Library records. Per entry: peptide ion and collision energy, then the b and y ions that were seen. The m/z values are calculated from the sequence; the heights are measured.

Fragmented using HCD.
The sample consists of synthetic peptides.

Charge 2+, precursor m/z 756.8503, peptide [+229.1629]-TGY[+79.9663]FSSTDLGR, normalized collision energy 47
175.119 79 y1
232.140 19 y2
331.218 18 b1
345.224 100 y3
388.239 22 b2
460.251 8 y4
561.299 3 y5
631.269 25 b3
648.331 3 y6
735.363 4 y7
778.337 7 b4
882.432 3 y8

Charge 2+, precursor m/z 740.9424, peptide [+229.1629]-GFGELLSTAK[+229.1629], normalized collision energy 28
287.192 32 b1
376.276 100 y1
434.260 45 b2
447.313 53 y2
491.282 15 b3
548.361 52 y3
620.324 72 b4
635.393 95 y4
733.408 64 b5
748.477 59 y5
846.492 55 b6
861.561 38 y6
933.524 25 b7
990.603 7 y7
1034.572 14 b8
1047.625 21 y8
1105.609 18 b9
1194.693 10 y9

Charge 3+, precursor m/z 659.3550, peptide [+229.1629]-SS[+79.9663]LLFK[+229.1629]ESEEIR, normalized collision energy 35
175.119 49 y1
288.203 100 y2
317.202 20 b1
417.246 12 y3
484.201 11 b2
560.314 9 y7(2+)
597.285 3 b3
607.851 10 b6(2+)
633.848 21 y8(2+)
672.372 8 b7(2+)
690.390 12 y9(2+)
710.369 8 b4
746.932 27 y10(2+)
762.363 6 y6
780.410 8 b9(2+)
844.931 31 b10(2+)
901.473 8 b11(2+)

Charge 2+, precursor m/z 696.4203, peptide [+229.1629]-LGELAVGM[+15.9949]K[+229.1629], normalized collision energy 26
343.254 81 b1
376.276 33 y1
400.276 19 b2
523.311 14 y2
529.318 100 b3
580.333 74 y3
642.402 56 b4
679.401 38 y4
713.440 86 b5
750.438 35 y5
812.508 86 b6
863.522 35 y6
869.529 21 b7
1016.565 10 b8
1049.586 45 y8

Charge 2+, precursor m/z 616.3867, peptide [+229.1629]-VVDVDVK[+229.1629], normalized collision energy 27
329.239 48 b1
376.276 17 y1
428.307 19 b2
475.344 100 y2
543.334 66 b3
590.371 14 y3
642.402 12 b4
689.440 48 y4
757.429 68 b5
804.466 14 y5
856.498 7 b6
903.535 24 y6

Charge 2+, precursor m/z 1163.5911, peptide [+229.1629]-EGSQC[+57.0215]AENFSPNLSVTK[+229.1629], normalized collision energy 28
359.213 28 b1
376.276 52 y1
416.234 6 b2
477.323 66 y2
503.266 11 b3
576.392 20 y3
631.325 22 b4
663.424 51 y4
776.508 14 y5
791.356 19 b5
862.393 23 b6
890.551 4 y6
984.488 2 y16(2+)
987.604 100 y7
991.435 42 b7
1074.636 58 y8
1105.478 33 b8
1221.704 22 y9
1252.547 43 b9
1335.747 26 y10
1339.579 62 b10
1464.790 10 y11
1535.827 9 y12
1550.674 3 b12
1663.758 9 b13
1695.857 5 y13
1750.790 3 b14
1849.859 3 b15
1950.906 4 b16

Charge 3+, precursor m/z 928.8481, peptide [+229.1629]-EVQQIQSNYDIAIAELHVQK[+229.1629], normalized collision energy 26
370.734 50 y4(2+)
376.276 25 y1
427.276 25 y5(2+)
504.334 75 y2
603.403 75 y3
740.462 100 y4
827.482 50 b5
853.546 25 y5
955.541 25 b6
982.588 25 y6
1053.625 50 y7
1091.571 25 b17(2+)
1141.105 25 b18(2+)

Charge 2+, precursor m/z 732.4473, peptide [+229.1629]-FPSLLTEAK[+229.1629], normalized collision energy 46
376.276 50 y1
377.239 100 b1
447.313 56 y2
474.291 9 b2
561.323 35 b3
576.355 25 y3
674.407 22 b4
677.403 37 y4
787.492 9 b5
790.487 15 y5
888.539 4 b6
903.571 4 y6
990.603 6 y7
1017.582 3 b7
1087.656 10 y8

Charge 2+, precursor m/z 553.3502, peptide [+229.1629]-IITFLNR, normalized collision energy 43
175.119 100 y1
289.162 12 y2
343.254 72 b1
402.246 9 y3
456.338 43 b2
549.314 9 y4
557.386 71 b3
650.362 16 y5
704.454 35 b4
763.446 28 y6
817.539 8 b5

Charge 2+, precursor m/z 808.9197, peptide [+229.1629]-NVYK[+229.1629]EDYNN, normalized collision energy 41
133.061 4 y1
247.104 3 y2
344.213 85 b1
443.282 59 b2
482.305 8 b4(2+)
546.826 11 b5(2+)
604.340 100 b6(2+)
606.345 41 b3
685.871 9 b7(2+)
742.893 15 b8(2+)
1011.494 9 y6
1174.558 6 y7
1207.672 6 b6
1273.626 5 y8

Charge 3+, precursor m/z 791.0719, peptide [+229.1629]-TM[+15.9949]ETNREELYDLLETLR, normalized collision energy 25
175.119 17 y1
288.203 2 y2
331.218 2 b1
389.251 18 y3
489.747 12 b6(2+)
518.293 3 y4
554.269 4 b7(2+)
607.296 10 b3
618.790 17 b8(2+)
631.377 5 y5
675.332 5 b9(2+)
744.461 54 y6
756.864 7 b10(2+)
814.377 100 b11(2+)
859.488 8 y7
870.919 12 b12(2+)
882.960 21 y14(2+)
927.461 12 b13(2+)
991.983 33 b14(2+)
1020.999 5 y16(2+)
1022.552 10 y8
1099.048 8 b16(2+)
1107.530 15 b7
1135.636 14 y9
1393.721 5 y11

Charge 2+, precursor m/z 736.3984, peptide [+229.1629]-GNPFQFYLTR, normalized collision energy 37
175.119 74 y1
276.167 12 y2
287.192 37 b1
389.251 9 y3
401.235 100 b2
498.287 10 b3
536.285 2 y8(2+)
552.314 12 y4
645.356 38 b4
699.382 19 y5
773.414 83 b5
827.441 17 y6
920.483 63 b6
974.509 12 y7
1071.562 79 y8
1083.546 38 b7
1185.605 20 y9
1196.630 14 b8